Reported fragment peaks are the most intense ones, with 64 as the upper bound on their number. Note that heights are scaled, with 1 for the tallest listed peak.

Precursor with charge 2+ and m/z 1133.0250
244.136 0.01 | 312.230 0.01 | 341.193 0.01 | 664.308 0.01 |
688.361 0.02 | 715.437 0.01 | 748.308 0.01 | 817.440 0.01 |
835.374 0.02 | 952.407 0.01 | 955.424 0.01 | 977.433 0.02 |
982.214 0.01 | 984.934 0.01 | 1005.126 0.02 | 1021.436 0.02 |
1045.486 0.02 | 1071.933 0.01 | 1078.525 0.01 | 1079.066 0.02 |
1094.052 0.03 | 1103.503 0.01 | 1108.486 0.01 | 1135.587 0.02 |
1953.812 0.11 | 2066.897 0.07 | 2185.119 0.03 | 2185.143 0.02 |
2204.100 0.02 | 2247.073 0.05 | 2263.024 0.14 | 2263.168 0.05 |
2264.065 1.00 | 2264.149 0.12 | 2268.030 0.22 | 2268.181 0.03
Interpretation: VVLPDTMAGC[+57.0215]SLADGC[+57.0215]SGEGLR - possible
Measured neutral mass: 2264.035 Da
Marked peaks:
| m/z | ion |
|---|---|
| 835.37 | y8 |
| 1021.44 | y10 +AD |
| 1953.81 | y19 |
| 2066.90 | y20 +L |
| 312.23 | b3 +VVL |

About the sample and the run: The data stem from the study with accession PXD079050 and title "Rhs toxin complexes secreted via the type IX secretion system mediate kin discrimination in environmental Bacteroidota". Organism(s): Chryseobacterium nematophagum. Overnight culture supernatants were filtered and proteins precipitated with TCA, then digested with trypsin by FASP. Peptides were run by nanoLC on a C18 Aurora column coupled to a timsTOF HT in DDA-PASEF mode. Sample conditions: material: culture supernatant (secreted proteins); genotype: wild type; time: overnight culture; extract: TCA precipitation. Proteins were cut into peptides with trypsin. Measurements were performed with timsTOF HT as the instrument.